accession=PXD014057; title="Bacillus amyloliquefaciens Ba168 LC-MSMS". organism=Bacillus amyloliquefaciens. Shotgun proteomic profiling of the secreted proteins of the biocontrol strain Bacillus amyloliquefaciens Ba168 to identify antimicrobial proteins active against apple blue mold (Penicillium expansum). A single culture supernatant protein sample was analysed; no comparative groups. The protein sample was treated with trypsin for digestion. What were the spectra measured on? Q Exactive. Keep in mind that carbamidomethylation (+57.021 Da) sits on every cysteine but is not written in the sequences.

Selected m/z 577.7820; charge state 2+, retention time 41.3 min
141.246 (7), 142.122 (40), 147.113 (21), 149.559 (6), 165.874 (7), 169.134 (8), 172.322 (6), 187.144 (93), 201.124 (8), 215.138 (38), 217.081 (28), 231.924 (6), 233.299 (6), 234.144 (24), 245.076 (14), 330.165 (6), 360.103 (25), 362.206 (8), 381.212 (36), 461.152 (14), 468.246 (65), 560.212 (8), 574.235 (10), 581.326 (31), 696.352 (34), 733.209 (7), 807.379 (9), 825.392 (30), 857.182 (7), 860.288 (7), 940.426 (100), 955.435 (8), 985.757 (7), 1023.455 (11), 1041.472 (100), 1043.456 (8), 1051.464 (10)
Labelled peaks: y1 at 147.113, a2 at 187.144, internal-IS at 201.124, b2 at 215.138, internal-TD at 217.081, y2 at 234.144, internal-DE at 245.076, b3 at 330.165, internal-DED at 360.103, y3 at 381.212, internal-TDED at 461.152, y4 at 468.246, b5 at 574.235, y5 at 581.326, y6 at 696.352, y7-H2O at 807.379, y7 at 825.392, y8 at 940.426, y9-H2O at 1023.455, y9 at 1041.472
Likeliest peptide: ITDEDISFSK
Posterior probability: 99%
Could also be: nothing close
Molecular formula: C50H79N11O20; Monoisotopic mass: 1153.5503 Da; Error: -0.7 ppm; Cleavages seen: 9 of 9; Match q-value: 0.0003; Precursor neutral mass: 1153.549 Da; Order not fixed by the main ion series: none